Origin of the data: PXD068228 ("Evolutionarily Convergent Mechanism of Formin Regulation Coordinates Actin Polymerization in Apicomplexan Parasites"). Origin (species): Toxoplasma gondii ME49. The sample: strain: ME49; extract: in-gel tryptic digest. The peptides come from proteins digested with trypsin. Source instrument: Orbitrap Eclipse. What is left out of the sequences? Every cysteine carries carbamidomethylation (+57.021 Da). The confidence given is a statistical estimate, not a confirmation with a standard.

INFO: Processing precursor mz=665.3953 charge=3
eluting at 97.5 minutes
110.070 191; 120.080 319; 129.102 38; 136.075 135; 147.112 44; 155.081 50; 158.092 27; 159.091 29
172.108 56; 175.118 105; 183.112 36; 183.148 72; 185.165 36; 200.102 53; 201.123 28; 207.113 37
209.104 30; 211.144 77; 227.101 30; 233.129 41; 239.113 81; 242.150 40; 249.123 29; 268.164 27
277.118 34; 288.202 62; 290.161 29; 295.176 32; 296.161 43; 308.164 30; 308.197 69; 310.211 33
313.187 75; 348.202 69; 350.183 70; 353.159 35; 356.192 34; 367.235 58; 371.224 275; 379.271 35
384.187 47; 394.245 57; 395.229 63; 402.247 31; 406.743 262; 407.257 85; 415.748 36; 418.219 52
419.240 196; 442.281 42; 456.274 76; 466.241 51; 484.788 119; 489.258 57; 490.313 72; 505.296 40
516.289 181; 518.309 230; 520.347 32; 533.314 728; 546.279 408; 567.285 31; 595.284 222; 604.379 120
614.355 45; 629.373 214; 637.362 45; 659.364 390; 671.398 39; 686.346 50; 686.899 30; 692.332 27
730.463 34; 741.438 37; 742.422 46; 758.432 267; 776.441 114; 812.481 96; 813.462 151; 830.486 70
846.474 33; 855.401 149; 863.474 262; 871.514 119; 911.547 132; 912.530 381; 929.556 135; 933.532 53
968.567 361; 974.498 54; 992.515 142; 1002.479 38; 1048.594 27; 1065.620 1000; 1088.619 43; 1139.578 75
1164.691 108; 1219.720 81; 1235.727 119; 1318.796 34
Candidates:
  QALVPLHAVPPLVLGAGWR [99%]
Molecular formula: C95H152N26O21; Theoretical neutral mass: 1993.1625 Da; Precursor mass error: +0.8 ppm; Cleavages seen: 14 of 18; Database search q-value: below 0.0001; Measured neutral mass: 1993.164 Da
Peak identities: 175.118: y1+; 418.219: y3+; 489.258: y4+; 546.279: y5+; 659.364: y6+; 758.432: y7+; 871.514: y8+; 968.567: y9+; 484.788: y9++; 1065.620: y10+; 533.314: y10++; 1164.691: y11+; 1235.727: y12+; 686.899: y13++; 200.102: b2+; 313.187: b3+; 830.486: b8+; 415.748: b8++; 929.556: b9+; 158.092: y1-NH3+; 1048.594: y10-NH3+; 295.176: b3-H2O+; 296.161: b3-NH3+; 394.245: b4-H2O+; 395.229: b4-NH3+; 604.379: b6-H2O+; 741.438: b7-H2O+; 742.422: b7-NH3+; 371.224: b7-H2O++; 812.481: b8-H2O+; 813.462: b8-NH3+; 406.743: b8-H2O++; 911.547: b9-H2O+; 912.530: b9-NH3+; 456.274: b9-H2O++; 505.296: b10-NH3++; 1219.720: b12-NH3+; 1318.796: b13-NH3+; 172.108: a2+; 183.148: internal PL-CO; 209.104: internal HA; 211.144: internal PL; 242.150: internal LGA; 268.164: internal AVP; 308.197: internal PPL; 310.211: internal LVP; 348.202: internal PLH; 419.240: internal PLHA; 518.309: internal PLHAV; 520.347: internal PPLVL; 110.070: Imm-H; 159.091: Imm-W